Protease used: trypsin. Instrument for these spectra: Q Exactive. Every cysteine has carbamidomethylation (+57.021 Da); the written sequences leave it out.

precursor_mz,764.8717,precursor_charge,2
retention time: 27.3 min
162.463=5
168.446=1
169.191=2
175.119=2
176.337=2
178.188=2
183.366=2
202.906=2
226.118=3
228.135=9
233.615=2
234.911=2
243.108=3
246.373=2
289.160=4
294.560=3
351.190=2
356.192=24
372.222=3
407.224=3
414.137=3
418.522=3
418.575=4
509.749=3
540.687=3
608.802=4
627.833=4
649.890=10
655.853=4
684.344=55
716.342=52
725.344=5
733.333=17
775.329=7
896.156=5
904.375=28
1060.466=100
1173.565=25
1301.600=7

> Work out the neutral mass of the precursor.
A neutral mass of 1527.729 Da follows from (m/z − 1.00728) × 2.

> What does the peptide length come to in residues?
Number of residues: 13.

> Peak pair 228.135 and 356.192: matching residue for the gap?
The residue mass of glutamine (Q) is 128.059, which matches the gap of 128.057.

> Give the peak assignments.
175.119 [y1]; 289.160 [y2]; 775.329 [y6]; 904.375 [y7]; 1060.466 [y9]; 1173.565 [y10]; 1301.600 [y11]; 228.135 [b2]; 356.192 [b3]; 243.108 [int. NQ]

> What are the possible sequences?
LNQIGVENNEENR
Match confidence: firm, 99%

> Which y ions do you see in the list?
y1, y2, y6, y7, y9, y10 and y11.

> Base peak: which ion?
Peak at m/z 1060.466, assigned y9: the last 9 residues (GVENNEENR), charge 1+.